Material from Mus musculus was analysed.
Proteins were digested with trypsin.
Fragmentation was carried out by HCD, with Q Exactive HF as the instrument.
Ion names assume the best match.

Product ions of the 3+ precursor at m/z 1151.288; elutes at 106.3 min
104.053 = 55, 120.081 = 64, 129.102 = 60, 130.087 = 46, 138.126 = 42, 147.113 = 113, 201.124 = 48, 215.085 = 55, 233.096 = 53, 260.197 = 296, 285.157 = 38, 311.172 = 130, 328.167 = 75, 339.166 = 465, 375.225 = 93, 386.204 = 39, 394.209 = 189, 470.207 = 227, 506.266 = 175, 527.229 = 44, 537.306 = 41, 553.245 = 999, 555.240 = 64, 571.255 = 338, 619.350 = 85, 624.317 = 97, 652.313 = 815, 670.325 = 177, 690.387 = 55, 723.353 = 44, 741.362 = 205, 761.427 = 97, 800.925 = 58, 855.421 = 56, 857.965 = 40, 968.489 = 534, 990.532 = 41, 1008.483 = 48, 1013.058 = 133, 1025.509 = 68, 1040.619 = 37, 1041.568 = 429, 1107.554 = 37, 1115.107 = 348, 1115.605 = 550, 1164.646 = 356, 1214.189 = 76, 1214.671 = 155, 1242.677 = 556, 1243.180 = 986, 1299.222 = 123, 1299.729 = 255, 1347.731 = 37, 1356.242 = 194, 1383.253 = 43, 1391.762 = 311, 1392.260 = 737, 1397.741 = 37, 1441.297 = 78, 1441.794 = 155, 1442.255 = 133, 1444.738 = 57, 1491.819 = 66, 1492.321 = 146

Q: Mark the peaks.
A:
147.113	y1 +K
260.197	y2 +I
375.225	y3 +D
506.266	y4 +M
619.350	y5 +I
690.387	y6 +A
761.427	y7 +A
1444.738	y13
800.925	y14²⁺ +R
1013.058	y18²⁺
1041.568	y19²⁺ +G
1115.107	y20²⁺ +F
1164.646	y21²⁺ +V
1242.677	y23²⁺ +GV
1299.222	y24²⁺ +L
1356.242	y25²⁺ +N
1391.762	y26²⁺ +A
1441.297	y27²⁺ +V
1491.819	y28²⁺ +T
339.166	b3 +[-17.0265]-QNL
470.207	b4 +M
571.255	b5 +T
670.325	b6 +V
741.362	b7 +A
968.489	b9 +NL
1025.509	b10 +G
129.102	y1-H2O
130.087	y1-NH3
1347.731	y25-NH3²⁺
1383.253	y26-NH3²⁺
553.245	b5-H2O
652.313	b6-H2O
723.353	b7-H2O
1008.483	b10-NH3
1107.554	b11-NH3
311.172	a3
201.124	int TV
215.085	int MT-H2O
233.096	int MT
285.157	int VAN
386.204	int TVAN
104.053	M immonium
120.081	F immonium
1115.605	y20²⁺ 13C
1243.180	y23²⁺ 13C
1299.729	y24²⁺ 13C
1392.260	y26²⁺ 13C
1441.794	y27²⁺ 13C
1492.321	y28²⁺ 13C

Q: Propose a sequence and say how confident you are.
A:
1. [-17.0265]-QNLMTVANLGVVFGPTLLRPQEETVAAIMDIK, probability 0.99

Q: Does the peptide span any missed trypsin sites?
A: None present.

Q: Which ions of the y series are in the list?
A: y1, y2, y3, y4, y5, y6, y7, y13, y14, y18, y19, y20, y21, y23, y24, y25, y26, y27 and y28.

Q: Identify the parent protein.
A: Rho GTPase-activating protein 26 (Arhgap26, Q6ZQ82), residues 520 to 551.

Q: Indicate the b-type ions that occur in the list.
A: b3, b4, b5, b6, b7, b9 and b10.